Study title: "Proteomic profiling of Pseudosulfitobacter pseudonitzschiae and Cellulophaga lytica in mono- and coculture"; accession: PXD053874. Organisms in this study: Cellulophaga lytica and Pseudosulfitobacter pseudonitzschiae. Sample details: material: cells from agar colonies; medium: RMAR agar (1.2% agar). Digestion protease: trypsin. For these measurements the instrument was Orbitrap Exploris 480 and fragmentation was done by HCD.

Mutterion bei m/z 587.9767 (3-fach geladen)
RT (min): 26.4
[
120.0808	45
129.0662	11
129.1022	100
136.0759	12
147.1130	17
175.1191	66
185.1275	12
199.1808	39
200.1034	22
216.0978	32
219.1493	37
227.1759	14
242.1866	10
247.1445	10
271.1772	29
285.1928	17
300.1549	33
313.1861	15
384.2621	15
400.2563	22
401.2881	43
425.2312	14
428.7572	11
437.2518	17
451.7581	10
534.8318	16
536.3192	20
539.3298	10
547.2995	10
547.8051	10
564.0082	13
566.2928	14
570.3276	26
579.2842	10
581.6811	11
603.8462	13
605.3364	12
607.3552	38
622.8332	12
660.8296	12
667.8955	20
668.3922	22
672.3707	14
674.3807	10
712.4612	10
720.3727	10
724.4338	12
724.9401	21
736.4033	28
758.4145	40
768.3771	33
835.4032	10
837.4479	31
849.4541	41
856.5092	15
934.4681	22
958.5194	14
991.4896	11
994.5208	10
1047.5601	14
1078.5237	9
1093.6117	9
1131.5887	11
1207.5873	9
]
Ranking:
* IITNLENDPFSSQRK (confidence 99%)
Modifications: none | Formula: C76H124N22O26 | Calculated monoisotopic mass: 1760.9057 Da | Precursor mass error: +1.5 ppm | Source protein: Glycosyl transferase family 2 (Celly_0082, F0RFH5) | Position in protein: 279-293 | Organism: Cellulophaga lytica | Measured neutral mass: 1760.908 Da | Order taken from the database: T3-N4, N7-D8, P9-F10, S11-R14
Interpreted peaks:
y1: 147.1130
y5: 605.3364
y7: 849.4541
y7++: 425.2312
y9: 1078.5237
y10: 1207.5873
y11++: 660.8296
y13++: 768.3771
b2: 227.1759
y1-H2O: 129.1022
a2: 199.1808
imm. F: 120.0808